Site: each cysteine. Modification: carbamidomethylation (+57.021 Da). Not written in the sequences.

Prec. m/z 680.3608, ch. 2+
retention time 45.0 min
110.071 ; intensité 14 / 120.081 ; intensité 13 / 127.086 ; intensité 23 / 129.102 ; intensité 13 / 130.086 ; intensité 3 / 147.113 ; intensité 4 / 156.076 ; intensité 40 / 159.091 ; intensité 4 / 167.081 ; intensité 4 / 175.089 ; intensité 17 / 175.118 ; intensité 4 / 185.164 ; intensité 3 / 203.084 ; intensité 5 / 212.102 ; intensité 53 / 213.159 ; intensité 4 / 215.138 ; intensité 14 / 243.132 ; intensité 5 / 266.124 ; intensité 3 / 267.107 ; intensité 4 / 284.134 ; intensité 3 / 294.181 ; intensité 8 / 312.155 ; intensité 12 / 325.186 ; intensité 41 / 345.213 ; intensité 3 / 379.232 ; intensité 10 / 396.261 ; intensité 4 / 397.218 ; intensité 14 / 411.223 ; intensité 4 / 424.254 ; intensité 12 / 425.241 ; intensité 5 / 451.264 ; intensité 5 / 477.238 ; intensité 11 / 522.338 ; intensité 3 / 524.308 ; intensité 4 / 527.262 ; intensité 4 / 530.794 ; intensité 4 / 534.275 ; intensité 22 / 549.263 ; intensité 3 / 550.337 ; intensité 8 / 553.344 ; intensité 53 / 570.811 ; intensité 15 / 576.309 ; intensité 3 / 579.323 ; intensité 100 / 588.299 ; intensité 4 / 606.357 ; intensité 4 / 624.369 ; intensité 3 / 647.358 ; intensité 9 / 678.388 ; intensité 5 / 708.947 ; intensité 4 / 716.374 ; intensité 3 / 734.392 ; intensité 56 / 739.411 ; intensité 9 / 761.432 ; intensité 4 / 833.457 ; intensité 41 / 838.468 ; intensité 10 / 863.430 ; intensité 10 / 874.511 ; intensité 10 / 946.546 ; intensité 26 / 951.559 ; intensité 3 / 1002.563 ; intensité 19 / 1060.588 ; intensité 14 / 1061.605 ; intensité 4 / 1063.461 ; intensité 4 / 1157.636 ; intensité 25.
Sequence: AMPNLVSLHLQH
Posterior probability: 0.99
Other possibilities: none in contention
PTMs: none | Chemical formula: C60H98N18O16S | Intensity explained: 64% | Bonds covered: 10 of 11 | Species: Homo sapiens | Measured neutral mass: 1358.707 Da | Order taken from the database: A1-M2
Ions assigned:
m/z 156.08: y1+
m/z 284.13: y2+
m/z 397.22: y3+
m/z 534.28: y4+
m/z 647.36: y5+
m/z 734.39: y6+
m/z 833.46: y7+
m/z 946.55: y8+
m/z 1060.59: y9+
m/z 530.79: y9++
m/z 1157.64: y10+
m/z 579.32: y10++
m/z 203.08: b2+
m/z 527.26: b5+
m/z 266.12: y2-H2O+
m/z 267.11: y2-NH3+
m/z 716.37: y6-H2O+
m/z 570.81: y10-NH3++
m/z 175.09: a2+
m/z 185.16: int. LV-CO
m/z 212.10: int. PN
m/z 213.16: int. LV
m/z 325.19: int. PNL
m/z 424.25: int. PNLV
m/z 451.26: int. SLHL
m/z 624.37: int. PNLVSL
m/z 110.07: imm(H)

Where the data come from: Taxonomy: Homo sapiens. MS2 fragmentation method: HCD.